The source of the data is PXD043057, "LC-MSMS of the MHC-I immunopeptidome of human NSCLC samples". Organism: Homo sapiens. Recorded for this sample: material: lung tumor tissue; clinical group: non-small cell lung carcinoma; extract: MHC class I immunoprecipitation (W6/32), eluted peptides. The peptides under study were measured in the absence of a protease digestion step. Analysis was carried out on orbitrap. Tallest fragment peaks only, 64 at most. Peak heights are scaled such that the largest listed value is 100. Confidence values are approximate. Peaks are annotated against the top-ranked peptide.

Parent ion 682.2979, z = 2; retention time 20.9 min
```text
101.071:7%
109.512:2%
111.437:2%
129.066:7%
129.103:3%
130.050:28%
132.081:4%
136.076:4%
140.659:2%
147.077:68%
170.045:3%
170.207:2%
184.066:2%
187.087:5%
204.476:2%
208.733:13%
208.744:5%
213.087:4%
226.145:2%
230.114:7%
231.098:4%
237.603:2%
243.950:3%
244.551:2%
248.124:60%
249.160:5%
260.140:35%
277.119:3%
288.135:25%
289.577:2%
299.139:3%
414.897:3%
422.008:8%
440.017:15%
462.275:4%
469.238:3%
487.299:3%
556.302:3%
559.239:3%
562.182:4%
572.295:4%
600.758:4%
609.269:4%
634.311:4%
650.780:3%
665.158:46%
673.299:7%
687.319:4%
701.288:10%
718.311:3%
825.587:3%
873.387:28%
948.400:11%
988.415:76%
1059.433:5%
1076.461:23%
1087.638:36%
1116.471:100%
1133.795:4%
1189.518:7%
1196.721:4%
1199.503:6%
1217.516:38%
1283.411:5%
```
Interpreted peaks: 1116.471 is b9 | 988.415 is b8 | 147.077 is y1 | 248.124 is y2 | 1217.516 is b10 | 260.140 is a2 | 130.050 is y1-NH3 | 873.387 is b7 | 288.135 is b2 | 1076.461 is y9 | 948.400 is y8 | 673.299 is precursor-H2O++ | 129.066 is y1-H2O | 1189.518 is a10 | 230.114 is y2-H2O | 101.071 is imm Q | 1199.503 is b10-H2O | 1059.433 is y9-NH3 | 231.098 is y2-NH3 | 572.295 is b4 | 609.269 is b10++ | 687.319 is b5
Best candidate: TWQRDGEDQTQ, 99%
Mods: none; Formula: C55H82N18O23; Calculated monoisotopic mass: 1362.5800 Da; Precursor error: +0.9 ppm; Matched intensity: 70%; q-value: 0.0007; Stretches of unproven order: T1-W2, G6-E7